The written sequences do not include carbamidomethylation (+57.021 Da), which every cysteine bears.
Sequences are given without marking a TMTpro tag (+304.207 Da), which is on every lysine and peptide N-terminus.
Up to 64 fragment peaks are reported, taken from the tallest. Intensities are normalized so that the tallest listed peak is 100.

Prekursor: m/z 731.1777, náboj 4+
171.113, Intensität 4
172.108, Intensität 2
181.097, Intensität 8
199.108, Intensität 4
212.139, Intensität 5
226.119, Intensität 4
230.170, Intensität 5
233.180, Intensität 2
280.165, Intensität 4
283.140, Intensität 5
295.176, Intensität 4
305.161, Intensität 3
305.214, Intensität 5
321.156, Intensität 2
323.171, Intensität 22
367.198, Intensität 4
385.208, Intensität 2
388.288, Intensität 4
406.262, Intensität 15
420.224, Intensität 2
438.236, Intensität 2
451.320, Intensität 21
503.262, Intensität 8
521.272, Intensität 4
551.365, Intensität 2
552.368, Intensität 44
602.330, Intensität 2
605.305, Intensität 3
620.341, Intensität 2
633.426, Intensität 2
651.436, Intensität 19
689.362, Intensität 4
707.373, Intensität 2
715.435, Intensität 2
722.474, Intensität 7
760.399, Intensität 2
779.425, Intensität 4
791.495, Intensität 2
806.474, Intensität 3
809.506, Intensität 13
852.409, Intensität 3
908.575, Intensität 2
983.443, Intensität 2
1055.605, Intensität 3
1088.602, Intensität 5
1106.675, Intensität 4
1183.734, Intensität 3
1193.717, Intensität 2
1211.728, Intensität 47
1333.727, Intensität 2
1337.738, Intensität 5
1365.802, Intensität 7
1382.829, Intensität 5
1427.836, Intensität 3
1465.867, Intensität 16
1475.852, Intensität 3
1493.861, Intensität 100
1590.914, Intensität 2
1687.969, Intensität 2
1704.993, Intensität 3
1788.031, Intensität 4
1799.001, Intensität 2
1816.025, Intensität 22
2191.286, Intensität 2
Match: TPFEKPGQPPQPTVSAVTK [very high]
Elemental formula: C115[13C]21H220N26[15N]6O37; Share of listed intensity explained: 82%; Protein's organism: Python bivittatus; Order not shown by the fragments: P2-E4, P6-G7, P12-T13
Fragment matches: internal-AV (171.113), internal-PT-H2O (181.097), internal-PT (199.108), internal-QP (226.119), internal-PGQ (283.140), intact tag (305.214), internal-QPP (323.171), internal-PTVS (385.208), b(1) (406.262), internal-PPQP (420.224), y(1) (451.320), internal-PPQPT (521.272), y(2) (552.368), internal-PGQPPQ (605.305), internal-PPQPTV (620.341), y(3)-H2O (633.426), y(3) (651.436), internal-KPGQ (715.435), y(4) (722.474), b(4) (779.425), y(5)-H2O (791.495), internal-PFEK (806.474), y(5) (809.506), y(6) (908.575), y(8) (1106.675), a(5) (1183.734), b(5)-H2O (1193.717), b(5) (1211.728), b(7) (1365.802), a(8) (1465.867), b(8)-H2O (1475.852), b(8) (1493.861), b(9) (1590.914), b(10) (1687.969), a(11) (1788.031), b(11)-NH3 (1799.001), b(11) (1816.025)

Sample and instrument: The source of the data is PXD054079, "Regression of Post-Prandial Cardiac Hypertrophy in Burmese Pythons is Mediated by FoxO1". Origin (species): Python bivittatus. Conditions of this sample: material: heart ventricle tissue; mixed: pooled feeding timepoints (TMT multiplex). The proteins had been digested by trypsin. The mass spectrometer was Q Exactive HF-X. Peaks come from MaxQuant's processed lists, in which most multiply charged fragments are given as 1+.